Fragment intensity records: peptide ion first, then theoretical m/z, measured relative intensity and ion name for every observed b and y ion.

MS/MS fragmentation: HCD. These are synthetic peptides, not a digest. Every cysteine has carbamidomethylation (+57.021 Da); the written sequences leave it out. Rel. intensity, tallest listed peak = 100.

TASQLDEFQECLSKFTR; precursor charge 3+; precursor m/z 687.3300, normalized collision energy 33
173.092 [100] b2
175.119 [23] y1
260.124 [12] b3
276.167 [19] y2
319.685 [3] y5 2+
376.227 [2] y6 2+
388.183 [9] b4
423.235 [35] y3
456.242 [12] y7 2+
501.267 [6] b5
520.763 [10] y8 2+
551.330 [19] y4
584.793 [22] y9 2+
638.362 [49] y5
658.327 [50] y10 2+
722.848 [44] y11 2+
745.336 [1] b7
751.446 [23] y6
780.362 [97] y12 2+
836.904 [94] y13 2+
892.912 [23] b15 2+
900.933 [12] y14 2+
911.477 [41] y7
944.449 [52] y15 2+
979.967 [5] y16 2+
1040.519 [45] y8
1168.578 [27] y9
1315.646 [15] y10
1444.689 [6] y11
1559.716 [7] y12
1672.800 [3] y13

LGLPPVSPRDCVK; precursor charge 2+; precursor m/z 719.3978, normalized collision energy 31
147.113 [3] y1
171.113 [2] b2
284.197 [3] b3
381.250 [2] b4
406.212 [2] y3
529.277 [15] y9 2+
577.803 [100] y10 2+
634.345 [3] y11 2+
662.856 [2] y12 2+
774.393 [3] y6
861.425 [4] y7
960.493 [3] y8
1057.546 [16] y9
1154.599 [11] y10

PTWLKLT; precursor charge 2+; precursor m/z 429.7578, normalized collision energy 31
120.066 [91] y1
199.108 [80] b2
233.150 [45] y2
361.245 [100] y3
370.229 [12] b6 2+
385.187 [77] b3
474.329 [49] y4
498.271 [38] b4
626.366 [18] b5
660.408 [38] y5
739.450 [11] b6
761.456 [35] y6

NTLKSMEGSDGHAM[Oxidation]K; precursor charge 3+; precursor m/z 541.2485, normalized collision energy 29
147.113 [24] y1
216.098 [53] b2
280.136 [35] y5 2+
294.148 [18] y2
329.182 [12] b3
337.650 [18] y6 2+
365.185 [24] y3
381.166 [24] y7 2+
409.677 [53] y8 2+
474.198 [18] y9 2+
502.244 [18] y4
539.718 [6] y10 2+
544.309 [6] b5
559.266 [29] y5
583.234 [65] y11 2+
629.280 [18] b12 2+
647.282 [76] y12 2+
664.799 [18] b13 2+
674.293 [35] y6
703.824 [100] y13 2+
738.316 [18] b14 2+
754.348 [47] y14 2+
761.325 [18] y7
804.392 [6] b7
818.346 [59] y8
861.413 [12] b8
947.389 [18] y9
1165.461 [12] y11

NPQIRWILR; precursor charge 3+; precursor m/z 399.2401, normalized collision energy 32
175.119 [36] y1
212.103 [1] b2
288.203 [43] y2
294.187 [1] y4 2+
372.237 [23] y5 2+
401.287 [18] y3
428.779 [100] y6 2+
492.809 [67] y7 2+
541.335 [56] y8 2+
587.366 [18] y4

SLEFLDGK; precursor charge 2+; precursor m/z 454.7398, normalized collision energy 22
201.123 [43] b2
204.134 [7] y2
319.161 [7] y3
330.166 [9] b3
411.224 [4] y7 2+
432.245 [7] y4
477.234 [2] b4
579.314 [28] y5
708.356 [100] y6
821.440 [2] y7

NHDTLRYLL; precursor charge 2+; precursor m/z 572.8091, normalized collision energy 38
132.102 [7] y1
245.186 [4] y2
252.109 [45] b2
367.136 [7] b3
369.188 [11] b6 2+
450.720 [4] b7 2+
468.184 [2] b4
515.788 [14] y8 2+
564.350 [10] y4
581.268 [2] b5
677.434 [14] y5
737.369 [3] b6
778.482 [60] y6
893.509 [100] y7
900.432 [2] b7

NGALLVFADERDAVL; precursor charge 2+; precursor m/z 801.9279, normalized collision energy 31
132.102 [11] y1
172.072 [29] b2
231.170 [9] y2
243.109 [100] b3
356.193 [64] b4
469.277 [26] b5
568.345 [9] b6
573.336 [6] y5
702.378 [41] y6
736.381 [3] b14 2+
817.405 [14] y7
888.442 [31] y8
1035.510 [91] y9
1134.579 [62] y10
1247.663 [41] y11
1301.648 [3] b12
1360.747 [15] y12
1372.686 [12] b13

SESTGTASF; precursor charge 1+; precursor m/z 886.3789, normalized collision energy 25
166.086 [2] y1
217.082 [15] b2
253.118 [29] y2
304.114 [12] b3
324.155 [12] y3
405.162 [8] b4
425.203 [19] y4
462.183 [15] b5
482.225 [37] y5
563.231 [60] b6
583.272 [60] y6
634.268 [100] b7
670.304 [60] y7
721.300 [60] b8

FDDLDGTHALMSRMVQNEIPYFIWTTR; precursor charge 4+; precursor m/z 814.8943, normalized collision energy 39
175.119 [22] y1
263.103 [21] b2
276.167 [7] y2
377.214 [14] y3
378.130 [36] b3
451.188 [1] b8 2+
491.214 [2] b4
542.285 [7] y8 2+
563.294 [42] y4
606.241 [3] b5
676.378 [29] y5
730.335 [5] b13 2+
762.391 [1] y18 3+
795.856 [4] b14 2+
823.446 [45] y6
845.390 [13] b15 2+
901.369 [7] b8
909.419 [10] b16 2+
960.483 [4] y24 3+
966.441 [12] b17 2+
972.406 [8] b9
986.509 [26] y7
1030.962 [12] b18 2+
1083.562 [100] y8
1086.540 [8] y17 2+
1087.504 [5] b19 2+
1143.082 [2] y18 2+
1178.601 [4] y19 2+
1196.646 [3] y9
1216.530 [2] b11
1217.562 [2] b21 2+
1247.130 [2] y20 2+
1459.663 [1] b13

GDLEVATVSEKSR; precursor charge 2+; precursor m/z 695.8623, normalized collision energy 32
173.056 [2] b2
175.119 [3] y1
262.151 [4] y2
286.140 [25] b3
390.246 [7] y3
403.722 [3] y7 2+
415.182 [31] b4
439.241 [6] y8 2+
488.775 [11] y9 2+
514.251 [10] b5
519.289 [5] y4
553.296 [8] y10 2+
585.288 [5] b6
606.321 [31] y5
609.838 [9] y11 2+
667.352 [1] y12 2+
686.336 [2] b7
705.389 [22] y6
806.437 [50] y7
877.474 [100] y8
976.542 [43] y9
1105.585 [15] y10

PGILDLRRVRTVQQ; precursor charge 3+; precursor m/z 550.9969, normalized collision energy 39
147.076 [33] y1
155.081 [100] b2
268.166 [33] b3
275.135 [6] y2
381.250 [5] b4
443.764 [5] y7 2+
461.285 [4] b8 2+
496.277 [22] b5
521.815 [2] y8 2+
578.357 [75] y9 2+
588.870 [2] b10 2+
635.871 [10] y10 2+
639.394 [1] b11 2+
688.928 [8] b12 2+
692.413 [23] y11 2+
748.955 [8] y12 2+
752.957 [7] b13 2+
765.462 [2] b7
777.465 [47] y13 2+
886.522 [4] y7

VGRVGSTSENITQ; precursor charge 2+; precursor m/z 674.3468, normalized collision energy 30
147.076 [58] y1
248.124 [100] y2
313.198 [4] b3
329.188 [3] b7 2+
361.208 [3] y3
412.267 [3] b4
437.225 [4] b9 2+
469.288 [2] b5
475.251 [2] y4
494.246 [33] b10 2+
550.788 [17] b11 2+
556.320 [3] b6
601.312 [26] b12 2+
657.368 [7] b7
744.400 [5] b8
873.442 [18] b9
987.485 [44] b10
1100.569 [53] b11
1201.617 [26] b12

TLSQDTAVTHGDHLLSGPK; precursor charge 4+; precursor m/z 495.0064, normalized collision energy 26
215.139 [25] b2
244.166 [3] y2
301.187 [1] y3
302.171 [2] b3
376.227 [1] y7 2+
388.219 [5] y4
420.895 [1] y12 3+
444.574 [1] y13 3+
462.251 [3] y9 2+
478.256 [3] y14 3+
501.303 [7] y5
516.599 [2] y15 3+
530.780 [16] y10 2+
559.285 [4] y16 3+
559.613 [5] b16 3+
581.304 [21] y11 2+
588.295 [30] y17 3+
614.387 [3] y6
630.838 [19] y12 2+
666.357 [26] y13 2+
682.315 [3] b13 2+
716.881 [27] y14 2+
751.446 [2] y7
774.394 [100] y15 2+
838.424 [1] y16 2+
923.495 [8] y9
1060.553 [3] y10
1161.601 [3] y11